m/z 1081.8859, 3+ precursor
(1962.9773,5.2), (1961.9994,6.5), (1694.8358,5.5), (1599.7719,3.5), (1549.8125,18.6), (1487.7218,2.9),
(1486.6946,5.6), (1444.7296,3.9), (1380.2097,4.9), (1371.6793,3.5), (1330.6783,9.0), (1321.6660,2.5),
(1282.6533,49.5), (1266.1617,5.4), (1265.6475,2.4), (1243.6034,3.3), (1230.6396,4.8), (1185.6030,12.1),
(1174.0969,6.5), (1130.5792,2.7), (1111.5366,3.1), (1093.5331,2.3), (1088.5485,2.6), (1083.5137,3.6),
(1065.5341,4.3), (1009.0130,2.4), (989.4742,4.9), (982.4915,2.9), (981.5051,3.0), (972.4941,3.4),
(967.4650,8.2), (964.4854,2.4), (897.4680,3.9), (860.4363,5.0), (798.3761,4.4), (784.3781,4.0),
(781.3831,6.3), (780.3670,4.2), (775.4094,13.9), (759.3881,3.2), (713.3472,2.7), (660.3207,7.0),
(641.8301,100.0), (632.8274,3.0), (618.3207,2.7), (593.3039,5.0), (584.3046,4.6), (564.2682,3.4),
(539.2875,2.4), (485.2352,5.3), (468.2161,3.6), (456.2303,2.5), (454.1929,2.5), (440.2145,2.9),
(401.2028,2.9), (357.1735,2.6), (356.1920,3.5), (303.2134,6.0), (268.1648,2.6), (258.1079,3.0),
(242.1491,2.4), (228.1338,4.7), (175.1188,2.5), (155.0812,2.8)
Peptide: GGLQEVEALSGSVHSGSVPGLPPVETVGFHGSR
Estimated confidence: confident
Modified residues: none | Molecular formula: C141H223N41O47 | Theoretical neutral mass: 3242.6320 Da | Mass error: +1.2 ppm | Matched intensity: 81% | Bonds covered: 19 of 32 | Source protein: U5 small nuclear ribonucleoprotein TSSC4 (TSSC4, Q9Y5U2)
Fragment ions: 155.0812: internal PG, 175.1188: y1, 228.1338: b3, 242.1491: internal LQ, 258.1079: internal QE, 268.1648: internal PGL, 356.1920: b4, 401.2028: internal EALS, 456.2303: y4, 485.2352: b5, 584.3046: b6, 593.3039: y11^2, 632.8274: y12-18^2, 641.8301: y12^2, 660.3207: y6, 713.3472: b7, 759.3881: y7, 775.4094: y15^2, 784.3781: b8, 860.4363: y8, 897.4680: b9, 967.4650: b10-17, 972.4941: b21-18^2, 981.5051: b21^2, 989.4742: y9, 1009.0130: y20^2, 1088.5485: y10, 1111.5366: b12-17, 1130.5792: y23^2, 1174.0969: y24^2, 1185.6030: y11, 1230.6396: y25^2, 1266.1617: y26^2, 1282.6533: y12, 1321.6660: y27-18^2, 1330.6783: y27^2, 1380.2097: y28^2, 1444.7296: y29^2, 1549.8125: y15, 1694.8358: b18, 1961.9994: b21

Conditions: Sample organism: Homo sapiens. MS/MS fragmentation: HCD.